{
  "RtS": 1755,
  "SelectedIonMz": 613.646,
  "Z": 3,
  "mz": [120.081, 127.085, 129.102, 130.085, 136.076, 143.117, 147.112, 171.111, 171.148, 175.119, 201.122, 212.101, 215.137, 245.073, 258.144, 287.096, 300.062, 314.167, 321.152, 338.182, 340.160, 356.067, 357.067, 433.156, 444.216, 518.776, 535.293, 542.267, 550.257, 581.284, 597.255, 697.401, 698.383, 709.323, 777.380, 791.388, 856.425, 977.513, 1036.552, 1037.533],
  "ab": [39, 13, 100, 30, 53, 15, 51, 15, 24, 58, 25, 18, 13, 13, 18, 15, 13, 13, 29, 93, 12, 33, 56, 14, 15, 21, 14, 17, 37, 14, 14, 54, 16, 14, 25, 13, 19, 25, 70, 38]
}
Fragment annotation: 147.11 y1 +K | 697.40 y6 | 1036.55 y9 +PNQ | 518.78 y9 2+ | 791.39 y14 2+ | 258.14 b3 +SGL | 129.10 y1-H2O | 130.09 y1-NH3 | 340.16 internal PNQ | 433.16 internal STDE
Peptide call: SGLSTDEIPNQPAERPK (confidence 0.90)
Bond coverage: 4 of 16
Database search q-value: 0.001
Residues the ladder does not order: S1-L3, S4-I8, P9-Q11, P12-P16

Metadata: Organism: Arabidopsis thaliana. Proteins were proteolysed with trypsin. The instrument was Orbitrap Exploris 480, and the fragmentation method was HCD.